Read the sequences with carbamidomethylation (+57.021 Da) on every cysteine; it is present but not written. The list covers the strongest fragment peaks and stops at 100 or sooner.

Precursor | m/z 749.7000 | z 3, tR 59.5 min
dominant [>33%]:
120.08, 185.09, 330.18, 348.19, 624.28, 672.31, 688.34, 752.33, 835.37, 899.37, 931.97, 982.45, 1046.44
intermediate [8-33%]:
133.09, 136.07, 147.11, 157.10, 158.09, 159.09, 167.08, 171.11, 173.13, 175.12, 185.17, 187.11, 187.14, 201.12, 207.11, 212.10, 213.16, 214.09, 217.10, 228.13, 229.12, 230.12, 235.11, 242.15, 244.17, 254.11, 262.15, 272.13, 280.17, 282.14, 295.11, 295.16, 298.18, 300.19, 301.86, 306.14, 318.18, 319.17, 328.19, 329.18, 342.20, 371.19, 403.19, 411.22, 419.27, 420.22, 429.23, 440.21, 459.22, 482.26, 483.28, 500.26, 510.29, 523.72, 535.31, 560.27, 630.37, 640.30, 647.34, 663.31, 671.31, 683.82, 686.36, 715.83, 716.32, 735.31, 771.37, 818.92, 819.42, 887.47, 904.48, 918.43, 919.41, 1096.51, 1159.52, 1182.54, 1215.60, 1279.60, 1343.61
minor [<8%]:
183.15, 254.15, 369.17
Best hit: FSLVEVAASPSLFM[Oxidation]QGM[Oxidation]TGSR
Estimated probability: 0.99
Molecular formula: C97H155N25O32S2
Precursor error: +3.1 ppm
Matched intensity: 54%
Cleavages seen: 13 of 20
Residues the ladder does not order: F1-S2, V4-A8, P10-S11, G16-M17
Assigned peaks: 120.08 immonium F | 330.18 b_3-H2O | 624.28 y_6 | 752.33 y_7 | 672.31 y_12²⁺ | 688.34 y_7-CH4SO | 835.37 y_8-CH4SO | 1046.44 y_9 | 348.19 b_3 | 899.37 y_8 | 560.27 y_6-CH4SO | 420.22 y_4 | 319.17 y_3 | 235.11 b_2 | 175.12 y_1 | 1343.61 y_12 | 280.17 internal-PSL-H2O | 217.10 b_2-H2O | 254.11 internal-SPS-H2O | 328.19 internal-VEV | 298.18 internal-PSL | 683.82 y_13-CH4SO²⁺ | 242.15 internal-VAA | 1159.52 y_10 | 329.18 internal-VAAS | 735.31 y_7-NH3 | 230.12 internal-AAS | 523.72 y_9²⁺ | 212.10 internal-AAS-H2O | 715.83 y_13²⁺ | 207.11 a_2 | 904.48 b_9 | 272.13 internal-SPS | 300.19 internal-SLV | 262.15 y_2 | 429.23 internal-SLVE | 342.20 internal-LVE | 403.19 y_4-NH3 | 158.09 y_1-NH3

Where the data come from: Proteolysis was carried out with trypsin. Setup: Q Exactive, HCD.